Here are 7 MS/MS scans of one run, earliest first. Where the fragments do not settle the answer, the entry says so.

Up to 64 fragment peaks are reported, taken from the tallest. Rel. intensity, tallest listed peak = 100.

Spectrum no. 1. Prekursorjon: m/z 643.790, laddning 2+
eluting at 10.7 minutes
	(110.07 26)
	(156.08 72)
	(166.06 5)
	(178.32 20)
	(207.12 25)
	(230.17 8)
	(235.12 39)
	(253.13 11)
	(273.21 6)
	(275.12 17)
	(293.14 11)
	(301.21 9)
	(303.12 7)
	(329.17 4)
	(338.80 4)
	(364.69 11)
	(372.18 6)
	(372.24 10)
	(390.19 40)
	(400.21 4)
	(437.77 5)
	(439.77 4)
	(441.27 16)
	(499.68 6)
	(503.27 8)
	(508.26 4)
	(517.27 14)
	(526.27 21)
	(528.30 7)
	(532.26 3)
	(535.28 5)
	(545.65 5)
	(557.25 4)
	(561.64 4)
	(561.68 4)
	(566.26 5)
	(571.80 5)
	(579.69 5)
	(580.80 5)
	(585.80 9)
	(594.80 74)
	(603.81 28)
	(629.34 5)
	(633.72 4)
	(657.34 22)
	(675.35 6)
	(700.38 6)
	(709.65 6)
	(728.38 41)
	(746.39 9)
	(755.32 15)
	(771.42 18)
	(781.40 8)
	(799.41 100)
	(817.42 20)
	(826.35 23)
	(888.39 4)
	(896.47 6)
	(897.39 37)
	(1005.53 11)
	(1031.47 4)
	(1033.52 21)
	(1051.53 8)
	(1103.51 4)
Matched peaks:
- y1 +H, 156.08
- y2 +H, 293.14
- y3 +P, 390.19
- y5 +AA, 532.26
- b1 +(+229.16)-A, 301.21
- b2 +A, 372.24
- b5 +S(+79.97)SE, 755.32
- b6 +A, 826.35
- b7 +A, 897.39
- b9²⁺ +PH, 566.26
- y2-H2O, 275.12
- y3-H2O, 372.18
- y9-H3PO4, 888.39
- b3-H3PO4, 441.27
- b4-H3PO4, 528.30
- b5-H3PO4, 657.34
- b6-H3PO4, 728.38
- b7-H3PO4, 799.41
- b8-H3PO4, 896.47
- b9-H3PO4, 1033.52
- b9-H3PO4²⁺, 517.27
- b9-H2O²⁺, 557.25
- a1, 273.21
- parent-H3PO4²⁺, 594.80
- internal PH-CO, 207.12
- internal PH, 235.12
- imm H, 110.07
- cleaved tag, 230.17
Putative IDs:
1) (+229.16)-AAS(+79.97)SEAAPHH, probability 0.85
2) (+229.16)-AASS(+79.97)EAAPHH, probability 0.10
Mods: a TMT 6/10/11-plex tag on the N-terminus and phosphorylation on S3; Bonds covered: 7 of 9

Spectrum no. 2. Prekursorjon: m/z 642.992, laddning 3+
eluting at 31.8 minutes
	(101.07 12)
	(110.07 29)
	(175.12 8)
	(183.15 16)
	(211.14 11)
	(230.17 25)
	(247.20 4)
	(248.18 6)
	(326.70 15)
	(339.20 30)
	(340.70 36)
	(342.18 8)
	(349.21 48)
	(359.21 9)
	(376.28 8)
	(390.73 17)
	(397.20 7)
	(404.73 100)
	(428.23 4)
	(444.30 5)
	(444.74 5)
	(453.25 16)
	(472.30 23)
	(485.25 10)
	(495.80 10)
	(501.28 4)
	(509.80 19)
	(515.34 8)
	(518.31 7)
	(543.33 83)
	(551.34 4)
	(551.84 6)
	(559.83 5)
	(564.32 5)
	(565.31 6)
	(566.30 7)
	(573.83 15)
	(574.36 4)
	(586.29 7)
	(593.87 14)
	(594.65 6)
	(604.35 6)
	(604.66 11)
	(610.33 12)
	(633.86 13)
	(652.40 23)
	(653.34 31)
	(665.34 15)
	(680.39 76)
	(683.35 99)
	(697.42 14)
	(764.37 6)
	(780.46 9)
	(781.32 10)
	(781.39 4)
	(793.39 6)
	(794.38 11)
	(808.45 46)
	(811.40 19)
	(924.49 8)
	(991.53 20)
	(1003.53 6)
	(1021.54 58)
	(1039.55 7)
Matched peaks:
- y1 +R, 175.12
- y7, 781.32
- b1 +(+229.16)-E, 359.21
- b2 +I, 472.30
- b3 +A, 543.33
- b4 +H, 680.39
- b4²⁺, 340.70
- b5 +Q, 808.45
- b5²⁺, 404.73
- b6²⁺ +P, 453.25
- b7²⁺ +L, 509.80
- b8²⁺ +Q, 573.83
- y4-H3PO4, 428.23
- y5-H3PO4, 485.25
- y6-H3PO4, 586.29
- y7-H3PO4, 683.35
- y7-H3PO4²⁺, 342.18
- y8-H3PO4, 811.40
- y9-H3PO4, 924.49
- y10-H3PO4, 1021.54
- b6-NH3²⁺, 444.74
- b7-NH3²⁺, 501.28
- b8-NH3²⁺, 565.31
- a2, 444.30
- a3, 515.34
- a4, 652.40
- a5, 780.46
- parent-H3PO4³⁺, 610.33
- internal PL-CO, 183.15
- internal PL, 211.14
- internal QPL, 339.20
- imm Q, 101.07
- imm H, 110.07
- cleaved tag, 230.17
Putative IDs:
1) (+229.16)-EIAHQPLQPTGPSS(+79.97)R, probability 0.50
2) (+229.16)-EIAHQPLQPTGPS(+79.97)SR, probability 0.45

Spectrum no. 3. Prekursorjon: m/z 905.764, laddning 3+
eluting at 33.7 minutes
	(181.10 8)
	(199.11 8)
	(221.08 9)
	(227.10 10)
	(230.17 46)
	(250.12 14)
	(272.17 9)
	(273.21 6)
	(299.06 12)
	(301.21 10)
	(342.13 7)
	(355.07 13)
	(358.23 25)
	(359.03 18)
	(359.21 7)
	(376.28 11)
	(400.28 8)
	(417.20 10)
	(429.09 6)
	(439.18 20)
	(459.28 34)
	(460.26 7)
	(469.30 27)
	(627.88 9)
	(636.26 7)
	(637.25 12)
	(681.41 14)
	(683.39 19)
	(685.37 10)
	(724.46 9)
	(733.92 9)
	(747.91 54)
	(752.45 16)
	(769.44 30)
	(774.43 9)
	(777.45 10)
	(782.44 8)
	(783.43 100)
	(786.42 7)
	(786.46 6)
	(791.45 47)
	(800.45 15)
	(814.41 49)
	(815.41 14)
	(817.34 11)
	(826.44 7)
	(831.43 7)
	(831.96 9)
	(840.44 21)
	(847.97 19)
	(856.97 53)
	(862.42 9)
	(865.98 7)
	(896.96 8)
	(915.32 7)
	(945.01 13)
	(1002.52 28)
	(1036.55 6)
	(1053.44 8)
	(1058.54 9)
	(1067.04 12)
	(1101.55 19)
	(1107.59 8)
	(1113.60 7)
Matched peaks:
- y4, 417.20
- b1 +(+229.16)-Q, 358.23
- b2 +T, 459.28
- b4 +PE, 685.37
- b5 +E, 814.41
- b8²⁺ +PPK(+229.16), 683.39
- b9²⁺ +E, 747.91
- b10²⁺ +A, 783.43
- b11²⁺ +P, 831.96
- b13²⁺ +PE, 945.01
- b14²⁺ +D, 1002.52
- b10-H2O²⁺, 774.43
- a5, 786.42
- internal PED, 342.13
- internal PPED, 439.18
- internal EPPK(+229.16), 681.41
- internal PPK(+229.16)EA, 752.45
- cleaved tag, 230.17
Putative IDs:
1) (+229.16)-QTPEEPPK(+229.16)EAPPEDQS(+79.97)PTAE, probability 0.98
Mods: a TMT 6/10/11-plex tag on the N-terminus, a TMT 6/10/11-plex tag on K8 and phosphorylation on S16; Bonds covered: 11 of 19

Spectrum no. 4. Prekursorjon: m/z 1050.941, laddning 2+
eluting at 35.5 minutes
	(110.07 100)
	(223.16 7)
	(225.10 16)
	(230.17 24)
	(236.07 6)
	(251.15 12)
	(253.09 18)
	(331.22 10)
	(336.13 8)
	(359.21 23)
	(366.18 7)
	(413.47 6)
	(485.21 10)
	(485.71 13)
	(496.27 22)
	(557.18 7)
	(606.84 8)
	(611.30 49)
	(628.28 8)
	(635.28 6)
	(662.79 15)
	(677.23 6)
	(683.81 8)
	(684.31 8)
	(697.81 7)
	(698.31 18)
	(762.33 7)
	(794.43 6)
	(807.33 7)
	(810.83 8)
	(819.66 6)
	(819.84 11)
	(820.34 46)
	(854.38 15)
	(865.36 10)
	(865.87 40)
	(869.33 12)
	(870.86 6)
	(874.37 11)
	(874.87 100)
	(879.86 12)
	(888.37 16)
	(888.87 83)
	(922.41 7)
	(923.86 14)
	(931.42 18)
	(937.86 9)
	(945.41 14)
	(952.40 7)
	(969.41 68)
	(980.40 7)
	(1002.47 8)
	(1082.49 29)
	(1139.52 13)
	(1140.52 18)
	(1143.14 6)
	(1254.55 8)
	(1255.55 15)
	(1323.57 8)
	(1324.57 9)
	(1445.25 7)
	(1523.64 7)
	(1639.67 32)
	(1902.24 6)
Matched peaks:
- b1 +(+229.16)-E, 359.21
- b2 +H, 496.27
- b3 +D, 611.30
- b5 +NE, 854.38
- b6 +D, 969.41
- b7 +L, 1082.49
- b8 +G, 1139.52
- b9 +D, 1254.55
- b10-H3PO4, 1323.57
- b11-H3PO4²⁺, 697.81
- b12-H3PO4, 1523.64
- b12-H3PO4²⁺, 762.33
- a1, 331.22
- imm H, 110.07
- cleaved tag, 230.17
- b8 iso1, 1140.52
- b10-H3PO4 iso1, 1324.57
Putative IDs:
1) (+229.16)-EHDNEDLGDS(+79.97)AENHLP, probability 0.99
Mods: a TMT 6/10/11-plex tag on the N-terminus and phosphorylation on S10; Bonds covered: 8 of 15

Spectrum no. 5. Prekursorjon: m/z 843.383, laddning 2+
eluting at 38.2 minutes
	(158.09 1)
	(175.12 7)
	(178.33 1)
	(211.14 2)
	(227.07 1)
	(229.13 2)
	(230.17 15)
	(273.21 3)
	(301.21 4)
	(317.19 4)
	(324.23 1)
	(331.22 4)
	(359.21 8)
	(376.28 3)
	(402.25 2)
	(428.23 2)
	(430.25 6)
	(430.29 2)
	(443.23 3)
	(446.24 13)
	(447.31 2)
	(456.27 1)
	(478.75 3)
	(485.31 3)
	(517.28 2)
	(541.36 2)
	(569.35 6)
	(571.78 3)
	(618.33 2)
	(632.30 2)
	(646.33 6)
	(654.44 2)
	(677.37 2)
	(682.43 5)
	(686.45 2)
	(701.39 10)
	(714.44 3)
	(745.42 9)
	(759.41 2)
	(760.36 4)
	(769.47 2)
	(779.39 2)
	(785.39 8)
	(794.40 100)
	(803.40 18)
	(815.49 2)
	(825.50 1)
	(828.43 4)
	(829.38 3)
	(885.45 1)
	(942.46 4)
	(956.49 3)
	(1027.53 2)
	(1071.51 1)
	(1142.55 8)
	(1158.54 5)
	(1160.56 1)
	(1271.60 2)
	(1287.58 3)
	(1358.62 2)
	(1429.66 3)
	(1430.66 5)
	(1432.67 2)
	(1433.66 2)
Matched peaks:
- y1 +R, 175.12
- y3 +AA, 317.19
- y4 +E, 446.24
- y6 +AD, 632.30
- y8 +GA, 760.36
- b1 +(+229.16)-A, 301.21
- b2 +Q(+0.98), 430.25
- y1-NH3, 158.09
- y2-NH3, 229.13
- y4-H2O, 428.23
- y9-H2O, 829.38
- y10-H2O, 942.46
- y11-H2O, 1071.51
- y12-H3PO4, 1158.54
- y13-H3PO4, 1287.58
- b6-H3PO4, 828.43
- b7-H3PO4, 885.45
- b8-H3PO4, 956.49
- b9-H3PO4, 1027.53
- b10-H3PO4, 1142.55
- b11-H3PO4, 1271.60
- a1, 273.21
- a2, 402.25
- parent-H3PO4²⁺, 794.40
- cleaved tag, 230.17
Putative IDs:
1) (+229.16)-AQ(+0.98)S(+79.97)ELSGAADEAAR, probability 0.90
Mods: a TMT 6/10/11-plex tag on the N-terminus, deamidation on Q2 and phosphorylation on S3; Bonds covered: 7 of 13

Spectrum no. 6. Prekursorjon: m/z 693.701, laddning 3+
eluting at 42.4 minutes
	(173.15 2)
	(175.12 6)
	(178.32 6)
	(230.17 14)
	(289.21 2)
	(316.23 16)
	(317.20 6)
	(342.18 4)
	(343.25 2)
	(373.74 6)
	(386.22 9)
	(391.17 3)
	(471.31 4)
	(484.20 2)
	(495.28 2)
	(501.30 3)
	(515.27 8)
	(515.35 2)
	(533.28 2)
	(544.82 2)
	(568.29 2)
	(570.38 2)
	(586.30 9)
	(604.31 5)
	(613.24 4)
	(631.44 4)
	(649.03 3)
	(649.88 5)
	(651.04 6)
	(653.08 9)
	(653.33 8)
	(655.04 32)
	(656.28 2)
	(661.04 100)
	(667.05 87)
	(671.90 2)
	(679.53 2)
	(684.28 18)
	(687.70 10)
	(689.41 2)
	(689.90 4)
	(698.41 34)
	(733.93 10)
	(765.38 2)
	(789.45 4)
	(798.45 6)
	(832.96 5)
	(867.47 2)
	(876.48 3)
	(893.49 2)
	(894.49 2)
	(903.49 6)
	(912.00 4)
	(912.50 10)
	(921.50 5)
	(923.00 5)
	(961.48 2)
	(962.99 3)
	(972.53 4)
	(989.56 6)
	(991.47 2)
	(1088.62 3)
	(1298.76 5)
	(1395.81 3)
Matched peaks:
- y1 +R, 175.12
- y3 +VK(+229.16), 631.44
- y3²⁺, 316.23
- y4²⁺ +D, 373.74
- y6 +NE, 989.56
- y6²⁺, 495.28
- y7 +V, 1088.62
- y7²⁺, 544.82
- y9 +PL, 1298.76
- y9²⁺, 649.88
- y10 +P, 1395.81
- y10²⁺, 698.41
- y11²⁺ +A, 733.93
- y12²⁺ +E, 798.45
- b1 +(+229.16)-S, 317.20
- b2 +S(+79.97), 484.20
- b3 +E, 613.24
- b4 +A, 684.28
- b7 +PPL, 991.47
- y2-NH3, 515.35
- y6-NH3, 972.53
- y10-H2O²⁺, 689.41
- y10-NH3²⁺, 689.90
- y12-H2O²⁺, 789.45
- y13-H3PO4²⁺, 832.96
- b2-H3PO4, 386.22
- b3-H3PO4, 515.27
- b4-H3PO4, 586.30
- b7-H3PO4, 893.49
- a1, 289.21
- a4, 656.28
- parent-H3PO4³⁺, 661.04
- parent-H2O³⁺, 687.70
- cleaved tag, 230.17
Putative IDs:
1) (+229.16)-SS(+79.97)EAPPLVNEDVK(+229.16)R, probability 0.98
Mods: a TMT 6/10/11-plex tag on the N-terminus, phosphorylation on S2 and a TMT 6/10/11-plex tag on K13; Bonds covered: 10 of 13

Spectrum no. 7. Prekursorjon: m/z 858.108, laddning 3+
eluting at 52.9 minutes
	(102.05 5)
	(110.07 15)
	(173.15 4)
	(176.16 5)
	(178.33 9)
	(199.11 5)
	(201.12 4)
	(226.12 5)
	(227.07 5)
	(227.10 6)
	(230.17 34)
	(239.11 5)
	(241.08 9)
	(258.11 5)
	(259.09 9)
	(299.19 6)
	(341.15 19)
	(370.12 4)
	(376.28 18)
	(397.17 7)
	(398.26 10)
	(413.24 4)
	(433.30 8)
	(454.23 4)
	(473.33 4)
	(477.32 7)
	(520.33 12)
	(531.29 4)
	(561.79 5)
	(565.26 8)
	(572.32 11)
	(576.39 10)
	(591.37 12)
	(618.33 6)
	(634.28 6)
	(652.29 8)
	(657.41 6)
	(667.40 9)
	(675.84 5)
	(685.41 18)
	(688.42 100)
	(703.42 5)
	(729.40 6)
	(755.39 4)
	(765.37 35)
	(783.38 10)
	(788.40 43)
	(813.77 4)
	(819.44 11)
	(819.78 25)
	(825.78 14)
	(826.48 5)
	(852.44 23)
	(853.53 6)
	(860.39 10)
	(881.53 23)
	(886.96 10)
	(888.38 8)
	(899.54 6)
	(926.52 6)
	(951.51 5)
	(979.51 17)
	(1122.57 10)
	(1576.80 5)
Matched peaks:
- y1 +K(+229.16), 376.28
- y2 +T, 477.32
- y3 +N, 591.37
- y4 +P, 688.42
- imm E, 102.05
- cleaved tag, 230.17
Putative IDs:
1) (+229.16)-VFLRPS(+79.97)PEDEAIYGPNTK(+229.16) picked at isotope +1, probability 0.35
2) (+229.16)-VFLRPSPEDEAIY(+79.97)GPNTK(+229.16) picked at isotope +1, probability 0.25
3) none of these, probability 0.40

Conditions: This one is from Mus musculus. Recorded for this sample: strain: C57BL/6J; material: quadriceps muscle; extract: TiO2 phosphopeptide enrichment (acetyl-lysine flow-through); sex: male; mixed groups: young, aged, aged + Corylin, pooled reference. Proteins were cut into peptides with trypsin. The instrument used was Orbitrap Fusion Lumos.